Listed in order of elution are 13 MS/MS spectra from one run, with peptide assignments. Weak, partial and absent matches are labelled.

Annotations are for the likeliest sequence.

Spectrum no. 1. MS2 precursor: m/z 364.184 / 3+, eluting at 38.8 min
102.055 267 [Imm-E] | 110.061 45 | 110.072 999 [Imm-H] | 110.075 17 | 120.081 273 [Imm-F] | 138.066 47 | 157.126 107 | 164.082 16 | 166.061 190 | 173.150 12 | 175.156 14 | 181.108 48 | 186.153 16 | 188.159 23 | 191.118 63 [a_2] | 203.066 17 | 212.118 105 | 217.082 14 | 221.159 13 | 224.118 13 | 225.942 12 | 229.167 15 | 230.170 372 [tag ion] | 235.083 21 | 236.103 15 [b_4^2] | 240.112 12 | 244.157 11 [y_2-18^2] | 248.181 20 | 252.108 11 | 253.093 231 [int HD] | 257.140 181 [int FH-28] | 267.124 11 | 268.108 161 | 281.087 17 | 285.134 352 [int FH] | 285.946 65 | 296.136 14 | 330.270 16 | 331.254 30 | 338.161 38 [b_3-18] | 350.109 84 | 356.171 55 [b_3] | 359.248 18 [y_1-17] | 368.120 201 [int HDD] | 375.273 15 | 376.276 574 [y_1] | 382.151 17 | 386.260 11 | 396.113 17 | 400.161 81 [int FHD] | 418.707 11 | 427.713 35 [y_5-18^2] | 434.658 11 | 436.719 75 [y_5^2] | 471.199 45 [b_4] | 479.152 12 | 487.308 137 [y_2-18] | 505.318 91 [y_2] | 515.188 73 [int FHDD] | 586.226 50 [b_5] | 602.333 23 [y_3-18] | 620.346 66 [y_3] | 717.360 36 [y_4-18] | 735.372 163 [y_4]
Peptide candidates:
#1 AFHDDEK[+229.1629] 0.99
Stretches of unproven order: A1-F2

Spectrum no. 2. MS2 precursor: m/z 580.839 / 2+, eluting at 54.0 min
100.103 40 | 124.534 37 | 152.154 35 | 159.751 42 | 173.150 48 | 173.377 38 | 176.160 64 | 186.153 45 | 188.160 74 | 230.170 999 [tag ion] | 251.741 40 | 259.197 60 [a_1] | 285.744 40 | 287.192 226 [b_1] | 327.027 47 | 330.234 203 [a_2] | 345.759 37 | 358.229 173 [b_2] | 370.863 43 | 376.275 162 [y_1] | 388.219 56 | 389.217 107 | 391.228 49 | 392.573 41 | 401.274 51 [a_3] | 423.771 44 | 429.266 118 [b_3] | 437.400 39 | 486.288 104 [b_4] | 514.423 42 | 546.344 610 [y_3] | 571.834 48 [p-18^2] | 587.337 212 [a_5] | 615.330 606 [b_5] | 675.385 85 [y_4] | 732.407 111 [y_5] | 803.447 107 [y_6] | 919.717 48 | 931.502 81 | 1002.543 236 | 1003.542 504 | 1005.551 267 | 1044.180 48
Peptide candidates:
#1 [+229.1629]-GAAGEP[+15.9949]GK[+229.1629] 0.75

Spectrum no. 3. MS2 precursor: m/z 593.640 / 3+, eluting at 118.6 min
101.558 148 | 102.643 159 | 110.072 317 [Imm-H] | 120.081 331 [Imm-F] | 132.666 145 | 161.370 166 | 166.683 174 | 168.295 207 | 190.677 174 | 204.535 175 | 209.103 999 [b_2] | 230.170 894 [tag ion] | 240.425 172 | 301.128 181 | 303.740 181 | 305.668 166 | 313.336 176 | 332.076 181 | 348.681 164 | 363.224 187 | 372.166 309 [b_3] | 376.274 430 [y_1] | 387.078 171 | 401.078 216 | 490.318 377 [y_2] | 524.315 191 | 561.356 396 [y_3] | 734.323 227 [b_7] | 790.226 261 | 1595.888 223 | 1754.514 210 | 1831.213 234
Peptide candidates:
#1 AHYGGFTLQNEANK[+229.1629] 0.90
Stretches of unproven order: A1-H2, G4-T7, L8-E11

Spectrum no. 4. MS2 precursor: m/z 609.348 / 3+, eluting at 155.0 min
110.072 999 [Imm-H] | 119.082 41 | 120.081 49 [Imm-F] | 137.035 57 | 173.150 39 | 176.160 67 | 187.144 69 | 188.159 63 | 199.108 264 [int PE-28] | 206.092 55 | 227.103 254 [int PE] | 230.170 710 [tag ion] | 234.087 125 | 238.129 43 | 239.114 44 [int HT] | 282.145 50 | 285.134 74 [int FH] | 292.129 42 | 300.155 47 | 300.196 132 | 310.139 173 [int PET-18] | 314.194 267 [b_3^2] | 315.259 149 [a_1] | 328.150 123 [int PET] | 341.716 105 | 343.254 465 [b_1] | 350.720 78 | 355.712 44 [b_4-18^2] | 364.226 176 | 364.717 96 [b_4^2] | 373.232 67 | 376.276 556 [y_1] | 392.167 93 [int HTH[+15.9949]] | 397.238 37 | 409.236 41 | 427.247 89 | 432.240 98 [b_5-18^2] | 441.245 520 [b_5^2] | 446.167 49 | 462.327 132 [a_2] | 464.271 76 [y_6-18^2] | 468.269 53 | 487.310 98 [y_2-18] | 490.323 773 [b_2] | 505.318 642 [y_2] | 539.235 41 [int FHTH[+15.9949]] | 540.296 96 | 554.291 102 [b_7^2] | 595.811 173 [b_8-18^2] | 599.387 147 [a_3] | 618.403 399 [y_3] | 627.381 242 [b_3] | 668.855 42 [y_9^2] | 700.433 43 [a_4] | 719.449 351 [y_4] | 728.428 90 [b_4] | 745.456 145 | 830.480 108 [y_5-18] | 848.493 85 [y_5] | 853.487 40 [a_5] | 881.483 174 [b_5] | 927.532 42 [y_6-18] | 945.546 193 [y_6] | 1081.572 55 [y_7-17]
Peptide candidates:
#1 [+229.1629]-LFHTH[+15.9949]PETLEK[+229.1629] 0.90
Stretches of unproven order: none

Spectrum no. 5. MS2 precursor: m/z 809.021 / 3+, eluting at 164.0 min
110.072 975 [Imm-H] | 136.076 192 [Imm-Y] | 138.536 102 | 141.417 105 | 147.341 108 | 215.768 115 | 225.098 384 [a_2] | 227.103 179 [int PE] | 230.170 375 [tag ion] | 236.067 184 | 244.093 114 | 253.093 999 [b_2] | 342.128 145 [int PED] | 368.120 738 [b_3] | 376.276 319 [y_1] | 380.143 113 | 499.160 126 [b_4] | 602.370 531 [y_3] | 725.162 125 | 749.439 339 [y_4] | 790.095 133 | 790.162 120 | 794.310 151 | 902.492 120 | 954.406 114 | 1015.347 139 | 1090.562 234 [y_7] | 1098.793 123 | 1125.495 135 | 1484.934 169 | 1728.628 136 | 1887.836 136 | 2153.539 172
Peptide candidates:
#1 DHDMFGYMNSHPEDFPEK[+229.1629] 0.90
Stretches of unproven order: D1-H2, F5-H11, P12-D14, P16-E17

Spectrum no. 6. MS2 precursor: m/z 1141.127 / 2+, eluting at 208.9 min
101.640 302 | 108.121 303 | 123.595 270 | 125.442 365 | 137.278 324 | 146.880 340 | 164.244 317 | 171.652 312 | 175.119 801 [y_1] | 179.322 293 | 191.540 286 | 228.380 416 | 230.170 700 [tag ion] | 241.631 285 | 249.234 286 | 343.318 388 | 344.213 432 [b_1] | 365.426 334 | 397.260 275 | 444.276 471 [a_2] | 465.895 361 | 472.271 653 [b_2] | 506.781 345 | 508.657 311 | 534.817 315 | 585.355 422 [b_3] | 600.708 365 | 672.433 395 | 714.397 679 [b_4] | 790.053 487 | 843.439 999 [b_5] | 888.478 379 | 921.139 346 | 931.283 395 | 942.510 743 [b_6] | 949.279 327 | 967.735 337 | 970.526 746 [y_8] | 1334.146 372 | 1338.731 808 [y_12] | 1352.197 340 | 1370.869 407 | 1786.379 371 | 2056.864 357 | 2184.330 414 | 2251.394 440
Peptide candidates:
#1 [+229.1629]-NQLEEVPSALPQSLEQLR at M+1 0.90
Stretches of unproven order: P7-L10, P11-L17

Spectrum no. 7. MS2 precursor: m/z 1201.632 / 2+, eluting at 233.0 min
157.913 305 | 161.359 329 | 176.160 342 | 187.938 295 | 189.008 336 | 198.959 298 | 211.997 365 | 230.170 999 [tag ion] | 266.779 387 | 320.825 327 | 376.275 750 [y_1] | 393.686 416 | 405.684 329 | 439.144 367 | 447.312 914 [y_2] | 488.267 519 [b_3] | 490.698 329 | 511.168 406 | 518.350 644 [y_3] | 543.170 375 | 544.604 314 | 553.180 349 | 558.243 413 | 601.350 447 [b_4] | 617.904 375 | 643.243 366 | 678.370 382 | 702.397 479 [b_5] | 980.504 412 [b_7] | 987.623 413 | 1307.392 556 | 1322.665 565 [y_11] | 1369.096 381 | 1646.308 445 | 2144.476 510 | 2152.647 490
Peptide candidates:
#1 [+229.1629]-SGNLTFMVGGVEDEFAAAK[+229.1629] at M+1 0.90
Stretches of unproven order: S1-N3, F6-M7, G9-A16

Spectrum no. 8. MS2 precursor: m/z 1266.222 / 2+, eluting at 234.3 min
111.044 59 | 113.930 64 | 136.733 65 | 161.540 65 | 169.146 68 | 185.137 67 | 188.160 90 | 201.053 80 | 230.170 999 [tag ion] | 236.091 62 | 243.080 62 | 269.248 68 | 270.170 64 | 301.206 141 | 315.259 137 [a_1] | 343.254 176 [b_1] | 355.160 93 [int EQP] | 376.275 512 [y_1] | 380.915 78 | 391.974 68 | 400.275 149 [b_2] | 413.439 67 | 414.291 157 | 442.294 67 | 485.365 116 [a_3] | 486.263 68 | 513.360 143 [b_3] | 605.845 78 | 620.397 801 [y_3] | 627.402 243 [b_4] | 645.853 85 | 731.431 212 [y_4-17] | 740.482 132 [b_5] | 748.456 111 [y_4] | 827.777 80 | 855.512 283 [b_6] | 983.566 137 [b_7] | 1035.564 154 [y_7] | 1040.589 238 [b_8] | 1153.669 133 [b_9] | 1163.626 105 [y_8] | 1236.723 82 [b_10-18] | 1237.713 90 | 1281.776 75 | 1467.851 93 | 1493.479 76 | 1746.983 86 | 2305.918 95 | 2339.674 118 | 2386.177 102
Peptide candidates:
#1 [+229.1629]-LGLNLDQGLTIQSAEQPFK[+229.1629] at M+1 0.99
Stretches of unproven order: T10-I11, S13-E15, P17-F18

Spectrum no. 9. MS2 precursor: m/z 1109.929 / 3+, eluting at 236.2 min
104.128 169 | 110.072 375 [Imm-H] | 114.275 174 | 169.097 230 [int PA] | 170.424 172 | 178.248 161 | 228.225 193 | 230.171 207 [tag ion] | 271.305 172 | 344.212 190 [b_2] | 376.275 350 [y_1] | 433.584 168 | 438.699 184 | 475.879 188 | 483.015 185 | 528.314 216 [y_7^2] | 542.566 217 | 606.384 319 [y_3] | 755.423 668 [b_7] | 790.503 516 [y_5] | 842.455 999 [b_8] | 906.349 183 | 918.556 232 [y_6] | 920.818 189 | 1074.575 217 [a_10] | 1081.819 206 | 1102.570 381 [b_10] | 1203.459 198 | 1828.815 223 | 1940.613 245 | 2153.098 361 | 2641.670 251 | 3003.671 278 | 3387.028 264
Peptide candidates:
#1 [+229.1629]-GGPGSAVSPYPAFNPSSDVAALHQAIMVK[+229.1629] at M+1 0.90
Stretches of unproven order: G1-G2, P3-V7, P9-Y10, P11-L22, A25-I26, M27-V28

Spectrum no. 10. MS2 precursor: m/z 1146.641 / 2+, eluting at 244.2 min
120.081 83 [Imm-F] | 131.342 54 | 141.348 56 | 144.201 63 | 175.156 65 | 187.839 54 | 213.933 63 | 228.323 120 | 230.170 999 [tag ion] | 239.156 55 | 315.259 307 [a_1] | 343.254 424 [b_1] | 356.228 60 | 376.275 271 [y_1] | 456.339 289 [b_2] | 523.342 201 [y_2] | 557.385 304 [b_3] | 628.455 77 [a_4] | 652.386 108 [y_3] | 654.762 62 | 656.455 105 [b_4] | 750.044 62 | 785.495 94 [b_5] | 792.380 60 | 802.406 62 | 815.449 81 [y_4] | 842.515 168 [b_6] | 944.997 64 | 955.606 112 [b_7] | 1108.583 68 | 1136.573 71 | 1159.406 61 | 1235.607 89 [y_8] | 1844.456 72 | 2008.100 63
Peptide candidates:
#1 [+229.1629]-ILTVEGLTEGSFYEFK[+229.1629] at M+1 0.99
Stretches of unproven order: E9-F12

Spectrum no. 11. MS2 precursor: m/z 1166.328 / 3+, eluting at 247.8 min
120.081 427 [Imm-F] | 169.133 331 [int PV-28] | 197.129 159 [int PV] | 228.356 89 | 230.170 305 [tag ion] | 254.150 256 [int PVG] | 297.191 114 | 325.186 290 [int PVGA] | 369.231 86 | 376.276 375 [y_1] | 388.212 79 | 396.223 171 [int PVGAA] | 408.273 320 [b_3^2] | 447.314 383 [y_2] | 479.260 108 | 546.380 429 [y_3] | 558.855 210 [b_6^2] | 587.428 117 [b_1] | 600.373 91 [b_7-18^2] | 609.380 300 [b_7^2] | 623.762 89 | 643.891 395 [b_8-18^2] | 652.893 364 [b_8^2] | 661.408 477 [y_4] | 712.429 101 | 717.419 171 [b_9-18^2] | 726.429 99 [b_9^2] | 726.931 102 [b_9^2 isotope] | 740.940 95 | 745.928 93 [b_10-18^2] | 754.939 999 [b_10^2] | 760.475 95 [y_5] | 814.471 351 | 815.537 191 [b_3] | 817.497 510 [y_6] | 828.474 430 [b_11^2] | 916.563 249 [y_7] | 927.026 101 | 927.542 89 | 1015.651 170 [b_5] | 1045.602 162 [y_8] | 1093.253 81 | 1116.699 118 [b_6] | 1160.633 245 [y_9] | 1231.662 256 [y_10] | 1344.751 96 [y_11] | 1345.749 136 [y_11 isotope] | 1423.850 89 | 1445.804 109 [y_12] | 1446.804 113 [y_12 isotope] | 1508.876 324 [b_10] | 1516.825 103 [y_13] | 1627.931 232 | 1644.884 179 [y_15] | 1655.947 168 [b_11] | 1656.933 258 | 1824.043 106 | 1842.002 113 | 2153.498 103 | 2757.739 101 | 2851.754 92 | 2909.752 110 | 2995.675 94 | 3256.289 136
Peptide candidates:
#1 [+229.1629]-K[+229.1629]LDSLTTSFGFPVGAATLADEVGVDVAK[+229.1629] at M+1 0.99
Stretches of unproven order: L2-D3, S4-L5, P12-V13, G14-A15

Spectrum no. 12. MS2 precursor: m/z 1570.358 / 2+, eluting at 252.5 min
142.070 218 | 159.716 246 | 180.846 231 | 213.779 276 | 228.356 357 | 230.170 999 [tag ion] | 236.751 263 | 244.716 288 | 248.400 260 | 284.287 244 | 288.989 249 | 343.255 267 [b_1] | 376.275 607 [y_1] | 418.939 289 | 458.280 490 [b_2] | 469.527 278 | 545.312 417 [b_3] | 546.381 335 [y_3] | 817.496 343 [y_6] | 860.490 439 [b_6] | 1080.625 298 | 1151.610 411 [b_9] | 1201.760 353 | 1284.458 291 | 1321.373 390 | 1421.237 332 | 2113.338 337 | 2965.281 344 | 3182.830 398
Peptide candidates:
#1 [+229.1629]-LDSLTTSFGFPVGAATLADEVGVDVAK[+229.1629] at M+1 0.90
Stretches of unproven order: L4-T6, S7-G9, F10-V21, G22-D24, V25-A26

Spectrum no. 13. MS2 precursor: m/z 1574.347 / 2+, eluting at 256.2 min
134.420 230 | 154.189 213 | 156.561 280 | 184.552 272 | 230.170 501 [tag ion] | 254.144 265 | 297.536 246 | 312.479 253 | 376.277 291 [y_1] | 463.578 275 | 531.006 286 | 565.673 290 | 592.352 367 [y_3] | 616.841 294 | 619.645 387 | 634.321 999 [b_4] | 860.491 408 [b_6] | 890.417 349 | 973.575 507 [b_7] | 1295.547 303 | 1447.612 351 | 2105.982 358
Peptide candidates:
#1 [+229.1629]-TTSDLLLVMSNLYSLNAGSLTMSEK[+229.1629] at M+1 0.60

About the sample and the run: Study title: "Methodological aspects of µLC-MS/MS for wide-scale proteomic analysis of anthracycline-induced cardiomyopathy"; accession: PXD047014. The sample under study is from Oryctolagus cuniculus. Sample details: strain: New Zealand White; material: left ventricular myocardium; tmt channels: daunorubicin-treated and saline control, 3 animals each. Digestion enzyme: trypsin. Run on Q Exactive, fragmented with HCD.